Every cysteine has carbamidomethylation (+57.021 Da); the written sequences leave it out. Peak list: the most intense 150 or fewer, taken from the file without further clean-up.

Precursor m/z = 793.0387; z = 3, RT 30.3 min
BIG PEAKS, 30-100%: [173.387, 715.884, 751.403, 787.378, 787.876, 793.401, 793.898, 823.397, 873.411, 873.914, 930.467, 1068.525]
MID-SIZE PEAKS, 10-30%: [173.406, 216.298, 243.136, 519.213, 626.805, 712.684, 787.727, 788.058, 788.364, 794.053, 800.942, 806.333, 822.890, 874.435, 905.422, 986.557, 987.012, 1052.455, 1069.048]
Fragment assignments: 806.33 = y7, 1052.46 = y9 +FV, 787.38 = y14++, 822.89 = y15++ +A, 873.41 = y16++ +T, 243.14 = b2 +LE, 519.21 = b4 +EM(ox), 787.88 = y14++ iso1, 823.40 = y15++ iso1, 873.91 = y16++ iso1
Call: LEEM(ox)ITAPSSHLFVAQDSDDR (very likely)
Mods: oxidation on M4; Chemical formula: C100H157N27O38S; Explained intensity: 39%; Cleavages seen: 7 of 20; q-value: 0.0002; Source protein: Mycothiol acetyltransferase (mshD2, A0A0D8FXB1); Species: Ferrimicrobium acidiphilum

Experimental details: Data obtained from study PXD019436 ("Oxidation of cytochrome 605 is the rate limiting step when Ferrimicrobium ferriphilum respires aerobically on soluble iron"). The sample originates from Ferrimicrobium acidiphilum DSM 19497. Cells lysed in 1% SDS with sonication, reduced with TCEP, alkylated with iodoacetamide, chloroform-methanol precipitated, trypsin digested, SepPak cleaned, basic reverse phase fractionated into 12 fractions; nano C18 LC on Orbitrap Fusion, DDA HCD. Sample conditions: run type: fraction series; strain: DSM 19497; material: cells; fraction: basic reverse phase fraction 10. The sample was digested using trypsin. Acquisition: HCD on Orbitrap Fusion.